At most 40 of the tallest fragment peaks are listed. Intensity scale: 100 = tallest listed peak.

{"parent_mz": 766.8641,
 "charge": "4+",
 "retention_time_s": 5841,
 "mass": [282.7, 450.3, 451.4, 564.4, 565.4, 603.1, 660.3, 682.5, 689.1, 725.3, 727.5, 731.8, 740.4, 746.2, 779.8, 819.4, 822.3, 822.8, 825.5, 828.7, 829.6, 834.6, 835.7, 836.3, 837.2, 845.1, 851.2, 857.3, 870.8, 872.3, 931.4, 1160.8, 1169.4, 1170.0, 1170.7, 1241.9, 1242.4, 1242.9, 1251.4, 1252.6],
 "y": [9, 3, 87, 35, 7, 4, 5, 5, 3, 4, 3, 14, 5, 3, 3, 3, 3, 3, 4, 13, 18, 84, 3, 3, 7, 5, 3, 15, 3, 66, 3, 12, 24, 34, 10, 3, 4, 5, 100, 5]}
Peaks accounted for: y(1) +K(tmtpro) (451.4), y(2) +I (564.4), y(2) 2+ (282.7), y(3) +Y (727.5), y(14) 2+ (931.4), b(6) (682.5), b(7) +F (829.6), b(10) 2+ +PDY (603.1), b(11) 2+ +D (660.3), b(21) 2+ (1169.4), b(22) 2+ +Y (1251.4), b(21)-H2O 2+ (1160.8), y(2) isotope (565.4)
Best candidate: AHLSIC(cam)FPDYDGPNTYEDAGNYIK(tmtpro)
Confidence: 90%
Mods: carbamidomethylation on C6 and a TMTpro tag on K24
Theoretical neutral mass: 3063.4245 Da
Precursor mass error: +0.9 ppm
Explained intensity: 50%
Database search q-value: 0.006
Source protein: Guanine nucleotide-binding protein G(t) subunit alpha-1 (Gnat1, P20612)
Residues: 277-300
Species: Mus musculus
Precursor neutral mass: 3063.427 Da
Residues whose order the peaks leave open: A1-C6, P8-Y10, G12-N21

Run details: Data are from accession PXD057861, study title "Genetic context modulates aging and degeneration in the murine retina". Taxon: Mus musculus. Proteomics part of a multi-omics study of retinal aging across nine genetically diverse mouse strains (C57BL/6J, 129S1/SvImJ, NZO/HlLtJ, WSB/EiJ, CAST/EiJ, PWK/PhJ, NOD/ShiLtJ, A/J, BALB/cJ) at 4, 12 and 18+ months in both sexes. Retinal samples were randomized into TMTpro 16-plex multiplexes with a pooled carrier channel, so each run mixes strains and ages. The sample: material: retina; mixed conditions: nine mouse strains at 4, 12 and 18 months, both sexes, plus pooled carrier channel. Cleaved with trypsin. For these measurements the instrument was Orbitrap Eclipse and fragmentation was done by CID. Low-resolution MS/MS; allow 0.5 m/z on fragment masses.